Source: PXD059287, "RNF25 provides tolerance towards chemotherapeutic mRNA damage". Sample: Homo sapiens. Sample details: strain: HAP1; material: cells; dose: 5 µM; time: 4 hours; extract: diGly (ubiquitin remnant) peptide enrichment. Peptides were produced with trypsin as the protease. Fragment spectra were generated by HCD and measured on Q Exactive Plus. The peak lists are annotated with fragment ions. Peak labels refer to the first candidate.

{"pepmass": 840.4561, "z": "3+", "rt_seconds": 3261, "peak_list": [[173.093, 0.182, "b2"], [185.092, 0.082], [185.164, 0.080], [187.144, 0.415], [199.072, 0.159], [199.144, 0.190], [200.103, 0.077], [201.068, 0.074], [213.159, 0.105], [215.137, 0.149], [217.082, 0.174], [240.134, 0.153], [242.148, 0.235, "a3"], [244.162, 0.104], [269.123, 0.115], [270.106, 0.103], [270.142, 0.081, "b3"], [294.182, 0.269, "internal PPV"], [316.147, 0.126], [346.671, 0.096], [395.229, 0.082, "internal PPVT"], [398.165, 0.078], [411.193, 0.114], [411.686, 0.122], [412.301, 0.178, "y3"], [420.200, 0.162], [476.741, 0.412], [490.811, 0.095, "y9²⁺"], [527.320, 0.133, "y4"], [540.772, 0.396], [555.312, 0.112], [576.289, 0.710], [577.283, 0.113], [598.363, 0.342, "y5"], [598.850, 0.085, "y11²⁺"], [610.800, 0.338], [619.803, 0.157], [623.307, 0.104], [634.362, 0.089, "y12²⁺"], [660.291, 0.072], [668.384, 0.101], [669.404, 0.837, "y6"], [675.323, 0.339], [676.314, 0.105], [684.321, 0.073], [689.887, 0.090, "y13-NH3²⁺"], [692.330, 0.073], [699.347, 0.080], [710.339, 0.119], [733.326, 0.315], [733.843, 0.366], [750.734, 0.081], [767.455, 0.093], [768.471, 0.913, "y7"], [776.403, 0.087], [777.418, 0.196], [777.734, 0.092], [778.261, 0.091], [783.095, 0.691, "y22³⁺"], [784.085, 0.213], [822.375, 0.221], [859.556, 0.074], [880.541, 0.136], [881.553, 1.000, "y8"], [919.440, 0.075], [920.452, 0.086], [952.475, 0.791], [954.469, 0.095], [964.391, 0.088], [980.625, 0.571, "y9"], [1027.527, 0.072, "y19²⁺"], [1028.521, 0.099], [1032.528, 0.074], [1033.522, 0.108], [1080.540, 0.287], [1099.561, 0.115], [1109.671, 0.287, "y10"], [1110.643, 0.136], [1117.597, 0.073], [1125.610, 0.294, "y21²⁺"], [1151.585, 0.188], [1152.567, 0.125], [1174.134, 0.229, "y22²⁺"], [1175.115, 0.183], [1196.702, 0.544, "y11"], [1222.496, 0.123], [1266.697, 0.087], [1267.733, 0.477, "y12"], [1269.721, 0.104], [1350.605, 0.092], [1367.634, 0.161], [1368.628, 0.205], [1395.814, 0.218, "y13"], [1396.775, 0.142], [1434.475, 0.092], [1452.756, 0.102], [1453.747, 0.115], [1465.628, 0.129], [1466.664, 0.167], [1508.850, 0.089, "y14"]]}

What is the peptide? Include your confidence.
TAPPVTNNSEIQASEVLVAADK[Label:2H(4)]EK[Label:2H(4)] (99%)